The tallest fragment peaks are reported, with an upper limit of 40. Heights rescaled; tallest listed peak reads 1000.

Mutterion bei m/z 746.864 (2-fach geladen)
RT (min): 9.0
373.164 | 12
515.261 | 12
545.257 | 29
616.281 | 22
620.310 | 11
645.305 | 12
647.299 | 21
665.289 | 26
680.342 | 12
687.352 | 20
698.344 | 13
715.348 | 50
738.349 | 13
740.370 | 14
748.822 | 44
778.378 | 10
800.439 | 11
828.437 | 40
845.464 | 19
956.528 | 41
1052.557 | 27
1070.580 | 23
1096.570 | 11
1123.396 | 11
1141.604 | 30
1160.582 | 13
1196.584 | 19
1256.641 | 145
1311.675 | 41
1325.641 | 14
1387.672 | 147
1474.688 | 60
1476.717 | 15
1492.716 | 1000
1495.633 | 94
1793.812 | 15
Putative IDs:
#1 (+42.01)-CDRKAVIKNADMS - almost certain, 99%
PTMs: acetylation on the N-terminus
Intensity explained: 78%
Backbone bonds with an ion: 9 of 12
Source protein: Dynein light chain 1, cytoplasmic (Dynll1, P63168)
Measured neutral mass: 1491.713 Da
Residues the ladder does not order: C1-K4
Assignments: y6 (665.289) | y7 (778.378) | b4 (545.257) | b5 (616.281) | b6 (715.348) | b7 (828.437) | b8 (956.528) | b9 (1070.580) | b10 (1141.604) | b11 (1256.641) | b12 (1387.672) | b9-H2O (1052.557) | b11-NH3^2 (620.310) | a7 (800.439) | prec-NH3^2 (738.349) | prec (1492.716)

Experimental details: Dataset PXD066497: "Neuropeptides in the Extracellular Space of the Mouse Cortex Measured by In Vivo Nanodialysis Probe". Origin (species): Mus musculus. Note that the peptides were measured with no protease digestion. Instrument for these spectra: timsTOF Pro.